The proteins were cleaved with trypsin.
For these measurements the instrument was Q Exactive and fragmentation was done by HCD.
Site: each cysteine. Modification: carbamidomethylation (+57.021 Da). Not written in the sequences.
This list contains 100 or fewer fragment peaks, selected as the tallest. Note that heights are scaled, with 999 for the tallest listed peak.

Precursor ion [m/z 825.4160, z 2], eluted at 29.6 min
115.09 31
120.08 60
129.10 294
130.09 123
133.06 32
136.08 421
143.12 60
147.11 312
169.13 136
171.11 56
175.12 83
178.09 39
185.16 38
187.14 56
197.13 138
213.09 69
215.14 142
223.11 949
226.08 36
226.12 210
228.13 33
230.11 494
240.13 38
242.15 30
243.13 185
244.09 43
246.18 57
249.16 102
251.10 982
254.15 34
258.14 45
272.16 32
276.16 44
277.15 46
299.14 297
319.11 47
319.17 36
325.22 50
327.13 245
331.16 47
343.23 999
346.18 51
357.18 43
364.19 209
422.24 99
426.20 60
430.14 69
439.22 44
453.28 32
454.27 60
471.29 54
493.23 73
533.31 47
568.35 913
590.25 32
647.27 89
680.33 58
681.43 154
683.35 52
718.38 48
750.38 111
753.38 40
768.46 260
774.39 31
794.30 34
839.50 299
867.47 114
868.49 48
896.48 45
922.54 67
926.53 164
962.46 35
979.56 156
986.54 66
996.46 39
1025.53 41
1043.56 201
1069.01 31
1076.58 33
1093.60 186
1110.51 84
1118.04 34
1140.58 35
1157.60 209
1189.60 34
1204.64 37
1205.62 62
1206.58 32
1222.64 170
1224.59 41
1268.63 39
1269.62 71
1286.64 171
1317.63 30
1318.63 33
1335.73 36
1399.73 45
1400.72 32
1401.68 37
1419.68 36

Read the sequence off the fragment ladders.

The precursor ion (m/z 825.4160, charge 2+) has a neutral mass of 1648.817 Da.

y ladder (C-terminus first), start = water + proton (19.018):
y1 147.11: +128.09 = K
y2 246.18: +99.07 = V
y3 343.23: +97.05 = P
y4 471.29: +128.06 = Q
y5 568.35: +97.06 = P
y6 681.43: +113.08 = L/I
y7 768.46: +87.03 = S
y8 839.50: +71.04 = A
y9 986.54: +147.04 = M(+15.99)
y10 1043.56: +57.02 = G
y11 1157.60: +114.04 = N
y12 1286.64: +129.04 = E
y13 1399.73: +113.09 = L/I
Step from the last y ion to MH+: 250.09 = perhaps S + Y (order unknown)

b series, read from the N-terminus, beginning at a proton (1.007):
b2 251.10: +250.09 = perhaps S + Y (order unknown)
b3 364.19: +113.09 = L/I
b4 493.23: +129.04 = E

Sequence with mass gaps: <250.09>LENGM(ox)ASLPQPVK. Mass does not tell L from I, so L stands for either.

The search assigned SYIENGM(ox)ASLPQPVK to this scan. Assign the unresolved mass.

SY accounts for the 250.09 gap (calc. 250.095).
The peptide's calculated mass is 1648.813 Da.

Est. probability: 99%
Ion assignments:
- y1-H2O, 129.10
- y1-NH3, 130.09
- imm. Y, 136.08
- y1, 147.11
- int(PV-CO), 169.13
- int(PV), 197.13
- int(IE-CO), 215.14
- a2, 223.11
- int(EN-H2O), 226.08
- int(PQ), 226.12
- int(IE), 243.13
- int(EN), 244.09
- y2, 246.18
- int(YI-CO), 249.16
- b2, 251.10
- int(ASL-H2O), 254.15
- int(ASL), 272.16
- int(YI), 277.15
- int(NGM(ox)), 319.11
- y3-H2O, 325.22
- y3, 343.23
- b3-H2O, 346.18
- int(IEN), 357.18
- b3, 364.19
- int(PQPV), 422.24
- y4-H2O, 453.28
- y4-NH3, 454.27
- y4, 471.29
- b4, 493.23
- y5, 568.35
- b5-NH3, 590.25
- b6-NH3, 647.27
- y6, 681.43
- y7, 768.46
- b7-NH3, 794.30
- y8, 839.50
- y9-CH4SO, 922.54
- y10-CH4SO, 979.56
- y9, 986.54
- y10, 1043.56
- y11-CH4SO, 1093.60
- y11, 1157.60
- y12-CH4SO, 1222.64
- y12-H2O, 1268.63
- y12-NH3, 1269.62
- y12, 1286.64
- y13-CH4SO, 1335.73
- y13, 1399.73
Another precursor seems to contribute: YYVLNNETNVYEK, 2+, precursor 824.90. Ions: y2 276.16, b2 327.13, b3 426.20, y3 439.22, y6 753.38, y8 996.46, y9 1110.51